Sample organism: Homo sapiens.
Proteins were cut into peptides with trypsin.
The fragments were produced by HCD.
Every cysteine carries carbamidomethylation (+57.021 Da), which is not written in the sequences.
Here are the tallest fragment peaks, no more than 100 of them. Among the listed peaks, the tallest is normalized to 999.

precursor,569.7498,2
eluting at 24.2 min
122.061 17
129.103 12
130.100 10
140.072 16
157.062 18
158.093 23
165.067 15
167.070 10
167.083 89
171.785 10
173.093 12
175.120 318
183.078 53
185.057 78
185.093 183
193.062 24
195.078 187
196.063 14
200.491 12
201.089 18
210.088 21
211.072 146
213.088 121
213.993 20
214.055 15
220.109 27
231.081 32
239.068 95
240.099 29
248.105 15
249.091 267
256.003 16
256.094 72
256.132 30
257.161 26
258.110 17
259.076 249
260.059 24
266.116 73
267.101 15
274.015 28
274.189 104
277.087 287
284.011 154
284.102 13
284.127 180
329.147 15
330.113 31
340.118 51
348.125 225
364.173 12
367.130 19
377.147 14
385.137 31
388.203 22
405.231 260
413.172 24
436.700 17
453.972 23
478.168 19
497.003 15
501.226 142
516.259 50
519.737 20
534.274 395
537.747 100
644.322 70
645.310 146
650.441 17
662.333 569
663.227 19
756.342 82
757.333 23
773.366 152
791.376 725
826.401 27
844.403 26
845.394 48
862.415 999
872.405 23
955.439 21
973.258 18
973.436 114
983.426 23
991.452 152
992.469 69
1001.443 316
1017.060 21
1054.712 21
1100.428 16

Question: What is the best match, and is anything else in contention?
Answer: M[Oxidation]EAEQEMVR
Confidence in the match: very strong

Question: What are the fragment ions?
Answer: 175.120 -> y(1) | 274.189 -> y(2) | 405.231 -> y(3) | 534.274 -> y(4) | 662.333 -> y(5) | 791.376 -> y(6) | 862.415 -> y(7) | 991.452 -> y(8) | 277.087 -> b(2) | 348.125 -> b(3) | 158.093 -> y(1)-NH3 | 257.161 -> y(2)-NH3 | 388.203 -> y(3)-NH3 | 516.259 -> y(4)-H2O | 644.322 -> y(5)-H2O | 645.310 -> y(5)-NH3 | 773.366 -> y(6)-H2O | 844.403 -> y(7)-H2O | 845.394 -> y(7)-NH3 | 213.088 -> b(2)-CH4SO | 259.076 -> b(2)-H2O | 284.127 -> b(3)-CH4SO | 330.113 -> b(3)-H2O | 413.172 -> b(4)-CH4SO | 249.091 -> a(2) | 537.747 -> parent-CH4SO^2 | 173.093 -> EA-CO internal | 183.078 -> EA-H2O internal | 201.089 -> EA internal | 240.099 -> EQ-H2O internal | 258.110 -> EQ internal | 329.147 -> AEQ internal